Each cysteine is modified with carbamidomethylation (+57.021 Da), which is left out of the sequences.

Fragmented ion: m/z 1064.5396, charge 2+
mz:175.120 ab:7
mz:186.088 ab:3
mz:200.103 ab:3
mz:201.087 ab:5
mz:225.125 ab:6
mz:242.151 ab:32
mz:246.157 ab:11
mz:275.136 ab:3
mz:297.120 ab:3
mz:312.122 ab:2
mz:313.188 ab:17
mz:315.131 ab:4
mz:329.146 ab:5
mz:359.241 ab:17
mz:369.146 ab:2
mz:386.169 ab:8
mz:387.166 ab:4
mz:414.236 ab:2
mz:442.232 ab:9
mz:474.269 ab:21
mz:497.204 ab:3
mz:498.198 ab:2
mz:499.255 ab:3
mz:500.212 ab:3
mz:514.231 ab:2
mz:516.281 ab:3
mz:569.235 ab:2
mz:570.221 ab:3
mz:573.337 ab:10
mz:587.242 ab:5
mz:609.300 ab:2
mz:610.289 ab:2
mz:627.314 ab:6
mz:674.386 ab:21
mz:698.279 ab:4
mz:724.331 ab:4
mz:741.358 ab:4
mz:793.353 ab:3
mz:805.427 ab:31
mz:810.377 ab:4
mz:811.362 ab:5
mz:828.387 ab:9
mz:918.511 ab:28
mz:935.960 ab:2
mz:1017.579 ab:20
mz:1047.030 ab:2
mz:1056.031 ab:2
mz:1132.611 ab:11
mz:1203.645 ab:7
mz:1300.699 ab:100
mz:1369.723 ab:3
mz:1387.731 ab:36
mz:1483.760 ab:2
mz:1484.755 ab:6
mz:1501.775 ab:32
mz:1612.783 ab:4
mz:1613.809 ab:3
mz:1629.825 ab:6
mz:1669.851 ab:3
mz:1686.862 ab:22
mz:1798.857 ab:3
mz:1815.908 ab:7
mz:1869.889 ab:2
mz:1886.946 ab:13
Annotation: 175.120 -> y1 +R, 246.157 -> y2 +A, 359.241 -> y3 +I, 474.269 -> y4 +D, 573.337 -> y5 +V, 674.386 -> y6 +T, 805.427 -> y7 +M, 918.511 -> y8 +I, 1017.579 -> y9 +V, 1132.611 -> y10 +D, 1203.645 -> y11 +A, 1300.699 -> y12 +P, 1387.731 -> y13 +S, 1501.775 -> y14 +N, 1629.825 -> y15 +Q, 1686.862 -> y16 +G, 1815.908 -> y17 +E, 1886.946 -> y18 +A, 242.151 -> b2 +IQ, 313.188 -> b3 +A, 442.232 -> b4 +E, 499.255 -> b5 +G, 627.314 -> b6 +Q, 741.358 -> b7 +N, 828.387 -> b8 +S, 1369.723 -> y13-H2O, 1483.760 -> y14-H2O, 1484.755 -> y14-NH3, 1798.857 -> y17-NH3, 225.125 -> b2-NH3, 609.300 -> b6-H2O, 610.289 -> b6-NH3, 724.331 -> b7-NH3, 810.377 -> b8-H2O, 811.362 -> b8-NH3, 414.236 -> a4, 1056.031 -> precursor-NH3++, 186.088 -> int(GQ), 200.103 -> int(QA), 201.087 -> int(AE), 297.120 -> int(EGQ-H2O), 315.131 -> int(EGQ), 329.146 -> int(QAE), 386.169 -> int(QAEG), 387.166 -> int(GQNS)
Proposed peptide: IQAEGQNSPADVIMTVDIAR - firm
Formula: C89H150N26O32S | Calculated mass: 2127.0630 Da | Mass error: +0.8 ppm | Bonds covered: 18 of 19 | Observed mass: 2127.065 Da | Order not fixed by the main ion series: I1-Q2

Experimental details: Cleavage enzyme: trypsin. Data were collected on Q Exactive.